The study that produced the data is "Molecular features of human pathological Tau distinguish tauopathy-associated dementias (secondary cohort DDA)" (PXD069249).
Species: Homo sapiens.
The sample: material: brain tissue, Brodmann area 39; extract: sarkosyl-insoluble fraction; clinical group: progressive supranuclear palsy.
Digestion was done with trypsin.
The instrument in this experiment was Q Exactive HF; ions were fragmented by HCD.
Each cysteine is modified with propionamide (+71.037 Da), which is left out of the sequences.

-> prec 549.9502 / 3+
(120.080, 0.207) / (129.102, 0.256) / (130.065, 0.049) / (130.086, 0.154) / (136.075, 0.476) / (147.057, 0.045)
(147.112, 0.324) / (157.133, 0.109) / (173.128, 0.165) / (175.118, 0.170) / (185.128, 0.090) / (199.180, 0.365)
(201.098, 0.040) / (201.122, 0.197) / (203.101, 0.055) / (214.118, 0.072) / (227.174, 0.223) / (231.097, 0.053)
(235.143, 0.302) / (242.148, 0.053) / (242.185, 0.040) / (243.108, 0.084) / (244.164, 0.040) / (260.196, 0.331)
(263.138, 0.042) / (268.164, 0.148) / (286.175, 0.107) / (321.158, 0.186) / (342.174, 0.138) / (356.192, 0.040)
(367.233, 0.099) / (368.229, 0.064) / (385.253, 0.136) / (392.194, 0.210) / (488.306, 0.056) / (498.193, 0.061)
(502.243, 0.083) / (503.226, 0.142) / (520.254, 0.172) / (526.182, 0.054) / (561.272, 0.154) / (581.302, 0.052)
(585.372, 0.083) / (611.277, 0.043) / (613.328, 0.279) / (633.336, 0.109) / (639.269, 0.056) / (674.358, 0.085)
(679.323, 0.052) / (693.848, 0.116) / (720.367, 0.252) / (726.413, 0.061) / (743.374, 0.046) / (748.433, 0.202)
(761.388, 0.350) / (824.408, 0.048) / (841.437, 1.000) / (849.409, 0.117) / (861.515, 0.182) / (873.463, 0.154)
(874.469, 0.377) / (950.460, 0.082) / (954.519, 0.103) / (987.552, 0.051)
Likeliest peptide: VNQIGSVTESLQACK
ID confidence: 85%
Also possible: VNQIGSVTESIQACK - 15%
These differ only by I and L, which have the same mass.
Modifications: only the fixed ones | Elemental formula: C68H118N20O25S | Theoretical neutral mass: 1646.8298 Da | Error: -0.6 ppm | Share of listed intensity explained: 25% | Observed mass: 1646.829 Da | Stretches of unproven order: V1-N2, I4-V7
Annotation (best match):
- y1, 147.112
- y1-H2O, 129.102
- y6, 720.367
- y3, 392.194
- y2, 321.158
- y4, 520.254
- y1-NH3, 130.086
- y4-NH3, 503.226
- b3, 342.174
- y7, 849.409
- y5, 633.336
- y4-H2O, 502.243
- y8, 950.460
- b2, 214.118
- b6-H2O, 581.302
- internal NQI, 356.192
Another precursor seems to contribute: YVDSEGHLYTVPIR (3+), giving y1 175.118, b2 263.138, y3 385.253, y5 585.372, y6 748.433, y7 861.515